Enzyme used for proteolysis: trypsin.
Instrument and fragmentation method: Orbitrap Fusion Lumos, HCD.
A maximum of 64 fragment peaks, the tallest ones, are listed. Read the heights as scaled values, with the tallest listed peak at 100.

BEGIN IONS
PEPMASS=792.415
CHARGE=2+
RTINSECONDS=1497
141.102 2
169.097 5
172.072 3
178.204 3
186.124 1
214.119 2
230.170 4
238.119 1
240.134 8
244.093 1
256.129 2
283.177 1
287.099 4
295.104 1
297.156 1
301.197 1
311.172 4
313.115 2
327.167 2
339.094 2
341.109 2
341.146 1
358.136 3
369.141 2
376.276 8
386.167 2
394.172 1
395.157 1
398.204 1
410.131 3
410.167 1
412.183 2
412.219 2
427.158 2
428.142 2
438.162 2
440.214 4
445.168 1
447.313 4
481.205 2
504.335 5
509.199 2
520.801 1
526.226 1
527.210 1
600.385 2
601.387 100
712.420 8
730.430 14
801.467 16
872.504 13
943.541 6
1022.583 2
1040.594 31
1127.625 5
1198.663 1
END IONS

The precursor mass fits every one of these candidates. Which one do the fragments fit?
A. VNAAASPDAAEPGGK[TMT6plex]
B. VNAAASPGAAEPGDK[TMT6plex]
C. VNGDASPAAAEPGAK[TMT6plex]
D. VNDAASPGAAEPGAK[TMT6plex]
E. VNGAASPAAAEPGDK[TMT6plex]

Candidate C, VNGDASPAAAEPGAK[TMT6plex]. Matched fragment ions of the b and y series: 2 for A, 2 for B, 14 for C, 8 for D and 2 for E.

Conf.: 99%
Marked peaks:
141.102,int(PA-28)
169.097,int(PA)
172.072,int(NG)
186.124,a2
214.119,b2
230.170,whole tag
238.119,int(ASP-18)
240.134,int(PAA)
244.093,int(GDA)
256.129,int(ASP)
287.099,int(NGD)
311.172,int(PAAA)
327.167,int(ASPA)
358.136,int(NGDA)
369.141,b4-17
376.276,y1
386.167,b4
440.214,int(PAAAE)
447.313,y2
504.335,y3
520.801,y9^2
526.226,b6-18
527.210,b6-17
601.387,y4
712.420,y5-18
730.430,y5
801.467,y6
872.504,y7
943.541,y8
1022.583,y9-18
1040.594,y9
1127.625,y10
1198.663,y11